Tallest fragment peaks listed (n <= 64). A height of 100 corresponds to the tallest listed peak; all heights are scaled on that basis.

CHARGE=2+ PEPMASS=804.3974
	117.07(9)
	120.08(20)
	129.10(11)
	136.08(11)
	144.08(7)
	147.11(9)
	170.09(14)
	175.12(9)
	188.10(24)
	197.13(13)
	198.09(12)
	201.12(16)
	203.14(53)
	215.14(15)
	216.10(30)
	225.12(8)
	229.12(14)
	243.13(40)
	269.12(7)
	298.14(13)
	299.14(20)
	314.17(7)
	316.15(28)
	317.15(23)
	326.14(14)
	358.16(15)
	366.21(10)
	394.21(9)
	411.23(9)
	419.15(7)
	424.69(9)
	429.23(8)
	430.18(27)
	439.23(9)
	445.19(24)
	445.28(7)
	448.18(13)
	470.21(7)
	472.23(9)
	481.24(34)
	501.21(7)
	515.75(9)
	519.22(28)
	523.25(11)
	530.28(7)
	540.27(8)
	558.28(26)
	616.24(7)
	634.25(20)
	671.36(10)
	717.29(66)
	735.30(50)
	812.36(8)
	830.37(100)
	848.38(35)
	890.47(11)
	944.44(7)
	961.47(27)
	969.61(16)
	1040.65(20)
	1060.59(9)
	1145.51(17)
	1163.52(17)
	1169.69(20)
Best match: [Carbamidomethyl]-SATMADTILSDLELA (prob. 75%)
Fragment matches:
	117.07(9) "a1"
	120.08(20) "unknown"
	129.10(11) "unknown"
	136.08(11) "unknown"
	144.08(7) "unknown"
	147.11(9) "unknown"
	170.09(14) "unknown"
	175.12(9) "unknown"
	188.10(24) "a2"
	197.13(13) "internal-TI-H2O"
	198.09(12) "b2-H2O"
	201.12(16) "internal-LS"
	203.14(53) "y2"
	215.14(15) "internal-TI"
	216.10(30) "b2"
	225.12(8) "internal-LE-H2O"
	229.12(14) "internal-DL"
	243.13(40) "internal-LE"
	269.12(7) "unknown"
	298.14(13) "internal-LSD-H2O"
	299.14(20) "b3-H2O"
	314.17(7) "y3-H2O"
	316.15(28) "internal-LSD"
	317.15(23) "b3"
	326.14(14) "unknown"
	358.16(15) "internal-DLE"
	366.21(10) "unknown"
	394.21(9) "unknown"
	411.23(9) "unknown"
	419.15(7) "unknown"
	424.69(9) "unknown"
	429.23(8) "internal-ILSD"
	430.18(27) "b4-H2O"
	439.23(9) "unknown"
	445.19(24) "internal-SDLE"
	445.28(7) "unknown"
	448.18(13) "b4"
	470.21(7) "unknown"
	472.23(9) "unknown"
	481.24(34) "unknown"
	501.21(7) "b5-H2O"
	515.75(9) "unknown"
	519.22(28) "b5"
	523.25(11) "unknown"
	530.28(7) "unknown"
	540.27(8) "unknown"
	558.28(26) "unknown"
	616.24(7) "b6-H2O"
	634.25(20) "b6"
	671.36(10) "unknown"
	717.29(66) "b7-H2O"
	735.30(50) "b7"
	812.36(8) "unknown"
	830.37(100) "b8-H2O"
	848.38(35) "b8"
	890.47(11) "unknown"
	944.44(7) "unknown"
	961.47(27) "b9"
	969.61(16) "unknown"
	1040.65(20) "unknown"
	1060.59(9) "unknown"
	1145.51(17) "b11-H2O"
	1163.52(17) "b11"
	1169.69(20) "unknown"

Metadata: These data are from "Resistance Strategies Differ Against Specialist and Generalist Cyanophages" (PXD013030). Sample details: organism: Synechococcus; treatment: cyanophage infection. The digest was prepared with trypsin. Recorded with HCD fragmentation (instrument: Q Exactive).